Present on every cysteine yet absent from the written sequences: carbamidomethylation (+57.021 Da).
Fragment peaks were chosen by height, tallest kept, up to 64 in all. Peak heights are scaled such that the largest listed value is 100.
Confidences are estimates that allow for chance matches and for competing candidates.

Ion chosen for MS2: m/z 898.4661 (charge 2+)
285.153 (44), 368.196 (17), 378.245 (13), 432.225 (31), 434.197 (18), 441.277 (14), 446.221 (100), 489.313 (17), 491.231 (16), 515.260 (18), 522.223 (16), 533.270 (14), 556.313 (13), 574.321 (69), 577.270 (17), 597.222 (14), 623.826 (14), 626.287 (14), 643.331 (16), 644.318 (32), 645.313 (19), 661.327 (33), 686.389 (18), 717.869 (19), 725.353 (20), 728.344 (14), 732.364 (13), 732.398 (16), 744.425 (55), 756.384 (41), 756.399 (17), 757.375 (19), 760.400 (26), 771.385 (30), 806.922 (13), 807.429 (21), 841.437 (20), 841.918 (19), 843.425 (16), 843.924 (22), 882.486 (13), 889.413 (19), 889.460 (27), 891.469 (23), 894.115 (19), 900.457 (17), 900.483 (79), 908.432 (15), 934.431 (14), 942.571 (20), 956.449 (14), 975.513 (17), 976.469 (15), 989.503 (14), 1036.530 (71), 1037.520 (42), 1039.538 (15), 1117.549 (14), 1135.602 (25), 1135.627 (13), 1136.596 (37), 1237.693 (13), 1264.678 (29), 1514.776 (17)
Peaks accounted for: 446.221 -> y4 | 574.321 -> y5 | 744.425 -> y7 | 1036.530 -> y9 | 1135.602 -> y10 | 756.384 -> y13^2 | 841.437 -> y15^2 | 285.153 -> b3 | 432.225 -> b4 | 533.270 -> b5 | 661.327 -> b6 | 760.400 -> b7 | 556.313 -> y5-18 | 623.826 -> y11-17^2 | 515.260 -> b5-18 | 643.331 -> b6-18 | 732.398 -> a7 | 889.460 -> precursor-18^2
Putative peptide: NAVFTQVYEGLKPSDK
ID confidence: 0.99
Mods: none | Precursor error: +1.4 ppm | Matched intensity: 41% | Bond coverage: 9 of 15 | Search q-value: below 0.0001 | Protein: E3 ubiquitin-protein ligase HECTD3 (HECTD3, Q5T447) | Organism: Homo sapiens | Residues whose order the peaks leave open: A2-V3, Y8-E9, G10-L11, P13-K16

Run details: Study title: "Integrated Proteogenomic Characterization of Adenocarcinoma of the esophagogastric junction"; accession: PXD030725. Species: Homo sapiens. Recorded for this sample: material: esophagogastric junction tissue. Proteolysis: trypsin. Data acquired on autoflex.